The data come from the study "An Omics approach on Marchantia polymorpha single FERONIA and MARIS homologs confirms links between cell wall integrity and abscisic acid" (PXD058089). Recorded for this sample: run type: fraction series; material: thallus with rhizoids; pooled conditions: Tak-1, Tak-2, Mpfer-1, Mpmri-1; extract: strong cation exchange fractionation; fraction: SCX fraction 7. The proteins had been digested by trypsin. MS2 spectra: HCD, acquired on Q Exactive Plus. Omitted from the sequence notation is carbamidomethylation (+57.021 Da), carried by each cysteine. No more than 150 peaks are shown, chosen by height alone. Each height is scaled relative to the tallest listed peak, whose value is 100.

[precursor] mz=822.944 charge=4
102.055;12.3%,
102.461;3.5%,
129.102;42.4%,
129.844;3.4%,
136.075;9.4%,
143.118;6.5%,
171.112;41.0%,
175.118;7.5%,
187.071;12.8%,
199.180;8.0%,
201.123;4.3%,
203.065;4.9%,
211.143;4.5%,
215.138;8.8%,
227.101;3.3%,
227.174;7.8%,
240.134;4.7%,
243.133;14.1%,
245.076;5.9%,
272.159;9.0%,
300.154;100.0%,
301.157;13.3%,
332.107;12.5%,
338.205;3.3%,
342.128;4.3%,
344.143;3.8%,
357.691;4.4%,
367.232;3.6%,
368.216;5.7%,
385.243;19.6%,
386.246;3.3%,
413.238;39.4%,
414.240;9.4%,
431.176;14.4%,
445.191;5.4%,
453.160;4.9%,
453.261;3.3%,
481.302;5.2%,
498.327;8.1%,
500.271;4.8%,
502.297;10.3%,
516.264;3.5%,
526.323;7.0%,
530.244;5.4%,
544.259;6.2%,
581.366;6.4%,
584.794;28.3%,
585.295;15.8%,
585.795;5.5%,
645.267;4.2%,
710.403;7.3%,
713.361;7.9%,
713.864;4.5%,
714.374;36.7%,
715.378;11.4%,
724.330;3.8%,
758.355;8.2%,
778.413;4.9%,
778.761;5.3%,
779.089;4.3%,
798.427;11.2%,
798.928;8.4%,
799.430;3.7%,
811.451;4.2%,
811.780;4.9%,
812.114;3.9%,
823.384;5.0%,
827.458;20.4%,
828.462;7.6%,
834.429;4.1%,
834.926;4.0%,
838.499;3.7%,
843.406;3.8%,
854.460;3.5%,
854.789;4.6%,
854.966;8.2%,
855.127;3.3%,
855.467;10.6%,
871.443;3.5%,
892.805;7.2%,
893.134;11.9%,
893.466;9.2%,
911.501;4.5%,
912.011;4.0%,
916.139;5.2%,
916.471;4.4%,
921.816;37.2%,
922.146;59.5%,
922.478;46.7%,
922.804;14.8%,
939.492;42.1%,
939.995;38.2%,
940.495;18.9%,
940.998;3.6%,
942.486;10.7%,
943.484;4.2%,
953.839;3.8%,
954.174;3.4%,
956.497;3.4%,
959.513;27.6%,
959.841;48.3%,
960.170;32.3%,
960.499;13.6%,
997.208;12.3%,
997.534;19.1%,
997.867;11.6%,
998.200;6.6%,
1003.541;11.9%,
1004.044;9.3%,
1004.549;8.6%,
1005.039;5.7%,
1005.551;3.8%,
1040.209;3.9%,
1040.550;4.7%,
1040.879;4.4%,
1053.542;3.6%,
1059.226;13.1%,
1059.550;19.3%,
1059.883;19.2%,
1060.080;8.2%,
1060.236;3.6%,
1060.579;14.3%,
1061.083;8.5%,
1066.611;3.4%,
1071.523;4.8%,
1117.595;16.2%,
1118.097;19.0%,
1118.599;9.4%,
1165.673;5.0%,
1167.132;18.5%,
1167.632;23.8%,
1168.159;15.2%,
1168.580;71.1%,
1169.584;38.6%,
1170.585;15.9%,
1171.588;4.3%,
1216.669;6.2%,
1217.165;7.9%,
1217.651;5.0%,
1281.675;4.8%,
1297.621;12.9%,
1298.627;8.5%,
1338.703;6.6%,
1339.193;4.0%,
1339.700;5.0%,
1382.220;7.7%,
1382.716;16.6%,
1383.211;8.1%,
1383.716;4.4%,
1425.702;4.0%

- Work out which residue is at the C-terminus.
  R = arginine.

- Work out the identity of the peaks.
  y1 = 175.118, y4 = 502.297, y6 = 714.374, y6^2 = 357.691, y7 = 827.458, y8 = 942.486, y9 = 1071.523, y10 = 1168.580, y10^2 = 584.794, y11 = 1297.621, y12 = 1425.702, y12^2 = 713.361, y14^2 = 834.429, y16^2 = 939.492, y17^2 = 1003.541, y18^2 = 1060.080, y19^2 = 1117.595, y20^2 = 1167.132, y20^3 = 778.413, y21^2 = 1216.669, y22^3 = 854.460, y23^2 = 1338.703, y23^3 = 892.805, y24^2 = 1382.220, y24^3 = 921.816, y25^3 = 959.513, y26^3 = 997.208, y27^3 = 1040.209, y28^3 = 1059.226, b2 = 171.112, b3 = 300.154, b4 = 413.238, b5 = 526.323, b9 = 956.497, b15^2 = 811.451, a2 = 143.118, a3 = 272.159, a4 = 385.243, a5 = 498.327, internal-GE = 187.071, internal-LL-CO = 199.180, internal-LS = 201.123, internal-SD = 203.065, internal-PI = 211.143, internal-EL-CO = 215.138, internal-EP = 227.101, internal-LL = 227.174, internal-EL = 243.133, internal-DE = 245.076, internal-SDE = 332.107, internal-PED = 342.128, internal-DEV = 344.143, internal-SDEV = 431.176, internal-LSDE = 445.191, internal-LEKE = 500.271, internal-PILEK = 581.366, internal-PILEKE = 710.403, imm E = 102.055, b3 iso1 = 301.157, a4 iso1 = 386.246, b4 iso1 = 414.240, y10^2 iso1 = 585.295, y10^2 iso2 = 585.795, y12^2 iso1 = 713.864, y6 iso1 = 715.378, y7 iso1 = 828.462, y14^2 iso1 = 834.926, y22^3 iso1 = 854.789, y22^3 iso2 = 855.127, y23^3 iso1 = 893.134, y23^3 iso2 = 893.466, y24^3 iso1 = 922.146, y24^3 iso2 = 922.478, y16^2 iso1 = 939.995, y16^2 iso2 = 940.495, y16^2 iso3 = 940.998, y8 iso1 = 943.484, y25^3 iso1 = 959.841, y25^3 iso2 = 960.170, y25^3 iso3 = 960.499, y26^3 iso1 = 997.534, y26^3 iso2 = 997.867, y26^3 iso3 = 998.200, y17^2 iso1 = 1004.044, y17^2 iso2 = 1004.549, y27^3 iso1 = 1040.550, y27^3 iso2 = 1040.879, y18^2 iso1 = 1060.579, y18^2 iso2 = 1061.083, y19^2 iso1 = 1118.097, y19^2 iso2 = 1118.599, y20^2 iso1 = 1167.632, y10 iso1 = 1169.584, y10 iso2 = 1170.585, y10 iso3 = 1171.588, y21^2 iso1 = 1217.165, y11 iso1 = 1298.627, y23^2 iso1 = 1339.193, y23^2 iso2 = 1339.700, y24^2 iso1 = 1382.716, y24^2 iso2 = 1383.211, y24^2 iso3 = 1383.716

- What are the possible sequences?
  IGELLSDEVVDLKPILEKEPEDLPDEVVR (99%)